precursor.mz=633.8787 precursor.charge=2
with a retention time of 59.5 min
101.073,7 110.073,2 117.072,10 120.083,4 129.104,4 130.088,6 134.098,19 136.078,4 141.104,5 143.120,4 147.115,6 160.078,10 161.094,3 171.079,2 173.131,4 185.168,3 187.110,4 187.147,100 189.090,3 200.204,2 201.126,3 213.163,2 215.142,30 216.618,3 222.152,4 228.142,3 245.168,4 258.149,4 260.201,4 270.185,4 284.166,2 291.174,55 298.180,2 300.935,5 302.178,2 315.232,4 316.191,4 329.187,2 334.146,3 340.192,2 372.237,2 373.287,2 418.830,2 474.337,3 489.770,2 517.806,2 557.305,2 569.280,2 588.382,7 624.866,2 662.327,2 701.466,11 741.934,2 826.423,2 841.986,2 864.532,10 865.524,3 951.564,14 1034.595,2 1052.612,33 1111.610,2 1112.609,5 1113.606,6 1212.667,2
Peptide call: TLTSYLNTLLK [99%]
Chemical formula: C58H99N13O18
Mass error: +15.6 ppm
Explained intensity: 56%
Observed mass: 1265.743 Da
Peaks accounted for:
129.104 → y1-H2O
130.088 → y1-NH3
136.078 → imm. Y
147.115 → y1
161.094 → TS-CO internal
171.079 → TS-H2O internal
187.147 → a2
189.090 → TS internal
215.142 → b2
260.201 → y2
284.166 → LTS-H2O internal
298.180 → b3-H2O
302.178 → LTS internal
316.191 → b3
329.187 → LNT internal
373.287 → y3
474.337 → y4
517.806 → y9-H2O^2
588.382 → y5
701.466 → y6
864.532 → y7
951.564 → y8
1034.595 → y9-H2O
1052.612 → y9

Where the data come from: Enzymatic digestion was performed using trypsin. MS/MS on Q Exactive HF-X, fragmentation by HCD.